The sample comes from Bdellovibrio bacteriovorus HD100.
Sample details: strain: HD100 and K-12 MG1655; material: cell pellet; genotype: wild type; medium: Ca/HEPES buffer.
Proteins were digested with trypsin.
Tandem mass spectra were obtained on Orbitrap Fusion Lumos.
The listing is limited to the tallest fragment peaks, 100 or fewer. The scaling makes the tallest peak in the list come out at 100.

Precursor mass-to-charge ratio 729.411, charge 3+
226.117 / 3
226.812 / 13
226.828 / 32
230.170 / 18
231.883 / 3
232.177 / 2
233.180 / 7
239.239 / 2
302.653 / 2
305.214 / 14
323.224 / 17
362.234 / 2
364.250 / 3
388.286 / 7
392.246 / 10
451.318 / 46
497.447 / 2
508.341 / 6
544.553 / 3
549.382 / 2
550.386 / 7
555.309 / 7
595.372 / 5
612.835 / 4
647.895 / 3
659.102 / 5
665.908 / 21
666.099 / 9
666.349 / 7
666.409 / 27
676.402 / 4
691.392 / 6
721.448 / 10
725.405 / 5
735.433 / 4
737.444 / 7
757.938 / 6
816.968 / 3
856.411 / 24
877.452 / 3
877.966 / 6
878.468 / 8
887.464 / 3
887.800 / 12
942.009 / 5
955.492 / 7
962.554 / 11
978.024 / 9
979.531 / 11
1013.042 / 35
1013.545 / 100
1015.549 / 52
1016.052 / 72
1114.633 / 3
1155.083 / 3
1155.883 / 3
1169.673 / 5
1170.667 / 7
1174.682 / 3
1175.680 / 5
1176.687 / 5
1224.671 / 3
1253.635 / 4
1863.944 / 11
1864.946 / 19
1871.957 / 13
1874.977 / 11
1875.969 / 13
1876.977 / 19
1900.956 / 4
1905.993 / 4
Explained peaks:
305.214	whole tag
364.250	a1
392.246	b1
451.318	y1
508.341	y2
555.309	b2
595.372	y3
612.835	b7++
665.908	y10++
666.409	y4
737.444	y5
856.411	b4
955.492	b5
962.554	y7
1224.671	b7
Suggested sequence: [TMTpro]-SYWDVLRPQAASGK[TMTpro], probability 0.99
Modifications: a TMTpro tag on the N-terminus and a TMTpro tag on K14 | Elemental formula: C87[13C]14H158N22[15N]4O27 | Bonds covered: 10 of 13 | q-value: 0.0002 | Protein: Transglycosylase SLT domain-containing protein (Bd1220, Q6MNM6) | Neutral mass: 2185.211 Da | Residues whose order the peaks leave open: W3-D4, L6-R7, P8-Q9